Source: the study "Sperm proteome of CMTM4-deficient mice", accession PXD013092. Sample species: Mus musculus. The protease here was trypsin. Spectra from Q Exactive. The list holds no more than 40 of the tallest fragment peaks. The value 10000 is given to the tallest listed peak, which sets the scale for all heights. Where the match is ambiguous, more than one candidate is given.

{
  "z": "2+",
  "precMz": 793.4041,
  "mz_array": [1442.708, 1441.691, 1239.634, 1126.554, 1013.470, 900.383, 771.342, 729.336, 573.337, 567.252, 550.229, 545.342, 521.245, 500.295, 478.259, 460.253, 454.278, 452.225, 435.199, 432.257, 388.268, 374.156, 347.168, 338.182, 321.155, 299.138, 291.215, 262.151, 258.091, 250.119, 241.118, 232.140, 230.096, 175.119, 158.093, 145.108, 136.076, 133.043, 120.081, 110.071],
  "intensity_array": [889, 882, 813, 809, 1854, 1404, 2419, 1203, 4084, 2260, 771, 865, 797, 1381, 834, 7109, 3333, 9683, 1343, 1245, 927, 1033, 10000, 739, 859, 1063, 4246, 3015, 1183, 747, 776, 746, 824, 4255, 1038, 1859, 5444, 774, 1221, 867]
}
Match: [iTRAQ4plex]-SDLLLEGFN[Deamidated]NYR
How sure: high, 99%
Alternatives: n/a
Chemical formula: C68[13C]3H108N17[15N]O23
Theoretical neutral mass: 1584.7906 Da
Precursor error: +1.9 ppm
Share of listed intensity explained: 71%
Bonds covered: 10 of 11
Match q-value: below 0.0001
Organism: Mus musculus
Observed mass: 1584.794 Da
Peak annotations: y1 = 175.119, y2 = 338.182, y3 = 452.225, y4 = 567.252, y6 = 771.342, y7 = 900.383, y8 = 1013.470, y9 = 1126.554, y10 = 1239.634, b1 = 232.140, b2 = 347.168, b3 = 460.253, b4 = 573.337, y1-NH3 = 158.093, y2-NH3 = 321.155, y3-NH3 = 435.199, y4-NH3 = 550.229, a3 = 432.257, a4 = 545.342, imm(F) = 120.081, imm(Y) = 136.076, cleaved tag = 145.108